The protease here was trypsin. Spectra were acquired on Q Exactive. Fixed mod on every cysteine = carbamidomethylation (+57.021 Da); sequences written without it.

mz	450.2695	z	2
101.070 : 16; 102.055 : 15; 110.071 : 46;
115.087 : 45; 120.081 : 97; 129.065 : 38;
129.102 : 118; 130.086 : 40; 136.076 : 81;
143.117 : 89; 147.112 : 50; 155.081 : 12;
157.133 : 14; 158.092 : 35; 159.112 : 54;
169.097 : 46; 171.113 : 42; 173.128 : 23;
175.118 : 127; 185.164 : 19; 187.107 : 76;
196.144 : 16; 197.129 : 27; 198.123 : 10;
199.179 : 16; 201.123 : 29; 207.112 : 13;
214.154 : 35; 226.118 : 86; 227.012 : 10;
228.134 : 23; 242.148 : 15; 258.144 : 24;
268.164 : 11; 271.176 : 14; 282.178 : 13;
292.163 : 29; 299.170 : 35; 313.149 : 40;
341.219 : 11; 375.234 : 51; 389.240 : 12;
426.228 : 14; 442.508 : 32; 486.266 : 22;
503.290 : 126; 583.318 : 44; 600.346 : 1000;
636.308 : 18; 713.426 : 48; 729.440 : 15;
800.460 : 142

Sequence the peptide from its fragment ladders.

Neutral precursor mass: 898.524 Da, from m/z 450.2695 at charge 2+.

Stepping through the y ions from the C-terminus, beginning from water plus a proton (19.018):
y1 175.118: +156.100 = R
y3 375.234: +200.116 = possibly L/I + S, or T + V (order not shown)
y4 503.290: +128.056 = Q
y5 600.346: +97.056 = P
y6 713.426: +113.080 = L/I
y7 800.460: +87.034 = S
The whole peptide (MH+) lies 99.07 above the last y ion, matching V

Combined: VSLPQ[200.116 Da]R. These steps give only the mass of each gap. L stands for leucine or isoleucine, which have the same mass.

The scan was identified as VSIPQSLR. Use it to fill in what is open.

SL accounts for the 200.116 gap (calc. 200.116).
Whole peptide: calculated 898.524 Da, measured 898.524.

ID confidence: 99%
Fragment matches: imm. Q (101.070), y1-NH3 (158.092), a2 (159.112), b2-H2O (169.097), internal SI-CO (173.128), y1 (175.118), b2 (187.107), internal PQ-CO (198.123), internal SI (201.123), internal PQ (226.118), y2-NH3 (271.176), b3-H2O (282.178), y5-NH3²⁺ (292.163), internal PQS (313.149), y3 (375.234), y4-NH3 (486.266), y4 (503.290), y5-NH3 (583.318), y5 (600.346), y6 (713.426), y7 (800.460)